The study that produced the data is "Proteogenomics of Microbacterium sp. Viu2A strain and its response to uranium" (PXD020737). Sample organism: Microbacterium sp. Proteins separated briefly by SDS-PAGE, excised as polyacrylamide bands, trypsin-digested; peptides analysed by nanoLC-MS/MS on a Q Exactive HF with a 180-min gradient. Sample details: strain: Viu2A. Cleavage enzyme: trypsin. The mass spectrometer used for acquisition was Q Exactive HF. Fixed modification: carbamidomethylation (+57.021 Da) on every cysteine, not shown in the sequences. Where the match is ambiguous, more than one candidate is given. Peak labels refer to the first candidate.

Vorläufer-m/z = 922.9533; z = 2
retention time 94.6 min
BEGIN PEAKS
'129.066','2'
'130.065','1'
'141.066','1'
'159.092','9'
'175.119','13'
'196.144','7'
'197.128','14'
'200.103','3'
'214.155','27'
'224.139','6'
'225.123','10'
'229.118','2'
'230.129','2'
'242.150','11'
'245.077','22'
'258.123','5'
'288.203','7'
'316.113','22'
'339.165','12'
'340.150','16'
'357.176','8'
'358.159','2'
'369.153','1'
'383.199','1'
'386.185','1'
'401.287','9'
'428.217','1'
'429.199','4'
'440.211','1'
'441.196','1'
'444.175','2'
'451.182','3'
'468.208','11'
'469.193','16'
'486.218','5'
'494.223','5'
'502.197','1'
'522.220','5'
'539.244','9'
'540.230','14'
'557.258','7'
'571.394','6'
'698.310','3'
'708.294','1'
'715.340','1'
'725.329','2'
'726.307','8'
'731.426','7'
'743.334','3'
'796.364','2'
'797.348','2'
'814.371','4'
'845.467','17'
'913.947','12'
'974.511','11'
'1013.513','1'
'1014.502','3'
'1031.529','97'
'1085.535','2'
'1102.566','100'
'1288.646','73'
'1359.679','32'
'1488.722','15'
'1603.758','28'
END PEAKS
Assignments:
| m/z | ion |
|---|---|
| 175.119 | y1+ |
| 288.203 | y2+ |
| 401.287 | y3+ |
| 571.394 | y5+ |
| 731.426 | y6+ |
| 845.467 | y7+ |
| 974.511 | y8+ |
| 1031.529 | y9+ |
| 1102.566 | y10+ |
| 1288.646 | y11+ |
| 1359.679 | y12+ |
| 1488.722 | y13+ |
| 1603.758 | y14+ |
| 242.150 | b2+ |
| 357.176 | b3+ |
| 486.218 | b4+ |
| 557.258 | b5+ |
| 743.334 | b6+ |
| 814.371 | b7+ |
| 1013.513 | y9-H2O+ |
| 1014.502 | y9-NH3+ |
| 1085.535 | y10-NH3+ |
| 224.139 | b2-H2O+ |
| 225.123 | b2-NH3+ |
| 339.165 | b3-H2O+ |
| 340.150 | b3-NH3+ |
| 468.208 | b4-H2O+ |
| 469.193 | b4-NH3+ |
| 539.244 | b5-H2O+ |
| 540.230 | b5-NH3+ |
| 725.329 | b6-H2O+ |
| 726.307 | b6-NH3+ |
| 796.364 | b7-H2O+ |
| 797.348 | b7-NH3+ |
| 214.155 | a2+ |
| 715.340 | a6+ |
| 913.947 | precursor-H2O++ |
| 129.066 | internal AG |
| 229.118 | internal LD |
| 230.129 | internal AW-CO |
| 245.077 | internal DE |
| 258.123 | internal AW |
| 316.113 | internal DEA |
| 358.159 | internal LDE |
| 429.199 | internal LDEA |
| 159.092 | immonium W |
Best hit: QLDEAWAGENCGLLLR
Reliability: 99%
Alternative assignments: nothing close
Modified residues: only the fixed ones; Elemental formula: C79H125N23O26S; Precursor mass error: +1.8 ppm; Explained intensity: 92%; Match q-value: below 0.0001